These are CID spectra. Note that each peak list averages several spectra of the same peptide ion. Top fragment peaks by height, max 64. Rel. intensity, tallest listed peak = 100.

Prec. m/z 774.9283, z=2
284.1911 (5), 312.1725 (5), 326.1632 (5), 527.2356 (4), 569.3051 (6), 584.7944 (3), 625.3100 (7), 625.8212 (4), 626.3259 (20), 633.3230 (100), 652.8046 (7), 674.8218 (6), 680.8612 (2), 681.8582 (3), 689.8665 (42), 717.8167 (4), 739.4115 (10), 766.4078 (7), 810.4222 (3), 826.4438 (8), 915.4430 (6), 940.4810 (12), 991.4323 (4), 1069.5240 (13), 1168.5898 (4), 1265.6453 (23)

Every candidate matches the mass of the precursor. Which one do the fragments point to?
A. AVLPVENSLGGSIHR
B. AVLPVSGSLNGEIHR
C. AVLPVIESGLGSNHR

Best fit: A
Matched b and y ions per candidate: 14 for A, 9 for B and 9 for C.

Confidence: confident
Labelled peaks: 284.1911 = b3, 312.1725 = y2, 326.1632 = internal PVE, 527.2356 = internal PVENS, 569.3051 = y5, 584.7944 = y11^2, 626.3259 = y6, 633.3230 = y12^2, 680.8612 = y13-H2O^2, 689.8665 = y13^2, 739.4115 = y7, 766.4078 = p-NH3^2, 810.4222 = b8, 826.4438 = y8, 940.4810 = y9, 1069.5240 = y10, 1168.5898 = y11, 1265.6453 = y12